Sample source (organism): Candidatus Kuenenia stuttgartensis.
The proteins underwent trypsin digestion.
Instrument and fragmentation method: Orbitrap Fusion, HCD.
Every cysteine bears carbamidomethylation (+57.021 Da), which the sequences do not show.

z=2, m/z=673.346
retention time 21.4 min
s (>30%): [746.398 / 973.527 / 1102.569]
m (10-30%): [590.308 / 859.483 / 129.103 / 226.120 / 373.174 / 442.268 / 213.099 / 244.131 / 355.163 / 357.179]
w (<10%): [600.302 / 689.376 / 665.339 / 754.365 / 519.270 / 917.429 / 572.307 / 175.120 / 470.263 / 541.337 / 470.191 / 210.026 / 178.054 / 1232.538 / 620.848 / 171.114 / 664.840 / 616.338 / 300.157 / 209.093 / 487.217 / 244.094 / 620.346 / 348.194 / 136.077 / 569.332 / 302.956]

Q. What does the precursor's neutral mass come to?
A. It is 1344.677 Da, since (m/z − 1.00728) × 2 gives that value.

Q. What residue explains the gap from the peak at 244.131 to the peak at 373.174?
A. Observed 129.043, residue mass 129.043, matched to glutamate (E).

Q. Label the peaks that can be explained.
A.
y7+	746.398
y9+	973.527
y10+	1102.569
y5+	590.308
y8+	859.483
b2-H2O+	226.120
b3+	373.174
b2+	244.131
b3-H2O+	355.163
int(ENI)	357.179
b5+	600.302
y6+	689.376
parent-NH3++ 13C	665.339
y4+	519.270
a5+	572.307
y1+	175.120
b4-NH3+	470.191
int(IG)	171.114
parent-NH3++	664.840
b4+	487.217
int(EN)	244.094

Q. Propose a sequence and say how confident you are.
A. DKENIGVASWAR
Estimated confidence: 0.99